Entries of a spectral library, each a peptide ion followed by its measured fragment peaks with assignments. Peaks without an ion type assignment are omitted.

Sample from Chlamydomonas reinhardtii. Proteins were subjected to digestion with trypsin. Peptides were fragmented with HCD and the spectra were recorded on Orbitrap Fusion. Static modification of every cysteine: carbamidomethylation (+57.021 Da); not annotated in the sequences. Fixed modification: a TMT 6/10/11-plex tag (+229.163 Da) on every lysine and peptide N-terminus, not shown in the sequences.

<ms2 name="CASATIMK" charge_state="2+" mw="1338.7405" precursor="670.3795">
<Mz>230.171 362.207 376.277 390.202 433.244 461.240 507.318 520.278 530.264 548.272 591.315 601.298 619.309 620.404 661.377 692.365 702.346 720.357 792.489 805.447 815.433 833.443 879.520 950.558 964.485</Mz>
<RelativeIntensity>999 317 565 727 169 393 607 64 31 358 89 47 361 261 287 60 84 601 253 64 148 414 399 419 222</RelativeIntensity>
<label>"intact tag" "a1" "y1" "b1" "a2" "b2" "y2" "a3" "b3-H2O" "b3" "a4" "b4-H2O" "b4" "y3" "p-H2O^2+" "a5" "b5-H2O" "b5" "y5" "a6" "b6-H2O" "b6" "y6" "y7" "b7"</label>
</ms2>
ID confidence: very strong

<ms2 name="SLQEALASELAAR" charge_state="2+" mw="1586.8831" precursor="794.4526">
<Mz>158.093 175.119 229.130 230.171 246.156 289.207 300.167 317.202 330.167 401.203 402.291 530.355 558.346 570.808 646.354 659.395 687.389 717.389 730.427 758.427 785.446 830.474 843.517 871.510 901.512 942.547 1011.571 1012.548 1029.580 1030.557 1130.624 1140.615 1141.603 1158.618 1271.702 1342.746</Mz>
<RelativeIntensity>95 516 137 513 77 135 128 562 44 45 166 108 388 105 164 129 567 308 55 716 821 294 55 558 651 433 85 66 165 542 52 166 152 999 593 171</RelativeIntensity>
<label>"y1-NH3" "y1" "y2-NH3" "intact tag" "y2" "a1" "y3-NH3" "b1" "SEL internal" "LASE internal" "a2" "a3" "b3" "y11-H2O^2+" "y6" "a4" "b4" "y7" "a5" "b5" "p-H2O^2+" "y8" "a6" "b6" "y9" "b7" "b8-H2O" "b8-NH3" "b8" "y10" "a9" "b9-H2O" "b9-NH3" "b9" "b10" "b11"</label>
</ms2>
ID confidence: very strong

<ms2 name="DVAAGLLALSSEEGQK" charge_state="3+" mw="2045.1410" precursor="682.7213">
<Mz>157.133 185.128 201.123 217.083 230.171 259.092 376.276 504.337 515.302 544.328 561.356 643.362 672.384 690.400 728.449 756.446 801.425 819.441 869.530 888.469 906.476 940.570 975.486 993.506 1053.661 1088.586 1106.586</Mz>
<RelativeIntensity>28 51 28 27 101 36 297 104 57 28 474 407 66 349 47 999 37 182 330 48 250 490 65 395 86 24 84</RelativeIntensity>
<label>"LA-CO internal" "LA internal" "LS internal" "SE internal" "intact tag" "EE internal" "y1" "y2" "b3" "y3-NH3" "y3" "b5" "y4-H2O" "y4" "a6" "b6" "y5-H2O" "y5" "b7" "y6-H2O" "y6" "b8" "y7-H2O" "y7" "b9" "y8-H2O" "y8"</label>
</ms2>
ID confidence: very strong

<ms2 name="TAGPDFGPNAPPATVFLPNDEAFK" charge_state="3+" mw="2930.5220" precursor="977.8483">
<Mz>120.080 201.125 212.103 230.171 266.150 327.131 367.196 376.276 402.256 459.275 466.268 523.346 525.278 594.384 613.334 655.351 655.853 671.358 723.423 790.428 818.427 838.450 839.455 857.433 875.449 887.983 888.487 952.501 1049.547 1086.539 1129.579 1139.571 1157.577 1162.631 1309.696</Mz>
<RelativeIntensity>54 51 81 79 115 57 142 173 49 59 118 170 112 135 76 71 87 296 156 48 224 65 65 51 297 184 240 76 987 300 211 61 999 181 371</RelativeIntensity>
<label>"imm(F)" "TV internal" "PN internal" "intact tag" "APP internal" "PND internal" "PPAT internal" "y1" "b2" "b3" "PPATV internal" "y2" "y7^2+" "y3" "PPATVF internal" "y9^2+" "y9^2+ isotope" "b5" "y4" "a6" "b6" "y5" "y13^2+" "b7-H2O" "b7" "y14^2+" "y14^2+ isotope" "y6" "y7" "b9" "a10" "b10-H2O" "b10" "y8" "y9"</label>
</ms2>
ID confidence: very strong